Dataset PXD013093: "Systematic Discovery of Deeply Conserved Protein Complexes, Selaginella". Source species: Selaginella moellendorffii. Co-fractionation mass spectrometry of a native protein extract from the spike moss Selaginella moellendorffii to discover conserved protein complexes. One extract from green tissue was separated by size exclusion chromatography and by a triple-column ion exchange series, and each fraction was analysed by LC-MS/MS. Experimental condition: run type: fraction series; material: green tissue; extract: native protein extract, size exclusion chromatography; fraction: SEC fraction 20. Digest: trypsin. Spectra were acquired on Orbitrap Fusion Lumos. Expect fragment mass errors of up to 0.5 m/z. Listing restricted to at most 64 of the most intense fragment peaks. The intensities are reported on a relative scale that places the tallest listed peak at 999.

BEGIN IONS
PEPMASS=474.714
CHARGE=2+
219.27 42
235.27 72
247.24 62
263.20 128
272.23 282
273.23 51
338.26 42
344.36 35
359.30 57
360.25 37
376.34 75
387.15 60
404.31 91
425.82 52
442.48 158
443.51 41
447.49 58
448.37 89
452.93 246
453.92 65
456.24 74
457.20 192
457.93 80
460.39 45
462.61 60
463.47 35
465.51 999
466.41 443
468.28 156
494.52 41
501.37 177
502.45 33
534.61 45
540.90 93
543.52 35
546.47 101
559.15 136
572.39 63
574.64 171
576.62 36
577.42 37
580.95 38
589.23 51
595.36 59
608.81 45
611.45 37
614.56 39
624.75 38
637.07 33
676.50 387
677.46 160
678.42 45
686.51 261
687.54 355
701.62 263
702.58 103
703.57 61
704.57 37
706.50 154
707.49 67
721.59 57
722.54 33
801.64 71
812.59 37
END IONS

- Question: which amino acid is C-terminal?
  Arginine (R)

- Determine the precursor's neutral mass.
  947.413 Da, the result of (m/z minus 1.00728) times 2.

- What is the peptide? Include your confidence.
  FDNAYYR (prob. 0.98)

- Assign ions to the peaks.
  [(338.26, "y2+"), (501.37, "y3+"), (572.39, "y4+"), (686.51, "y5+"), (263.20, "b2+"), (448.37, "b4+"), (611.45, "b5+"), (359.30, "b3-H2O+"), (235.27, "a2+"), (465.51, "prec-H2O++"), (502.45, "y3+ M+1")]

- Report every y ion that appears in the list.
  y2, y3, y4 and y5.

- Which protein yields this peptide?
  Peroxidase (SELMODRAFT_145932, D8RCJ2), residues 253 to 259 (not unique: other genes encoding it, 6).

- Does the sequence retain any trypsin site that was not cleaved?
  Count: 0.

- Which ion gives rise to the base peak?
  At m/z 465.51 the ion is prec-H2O++, which denotes the whole peptide after loss of water.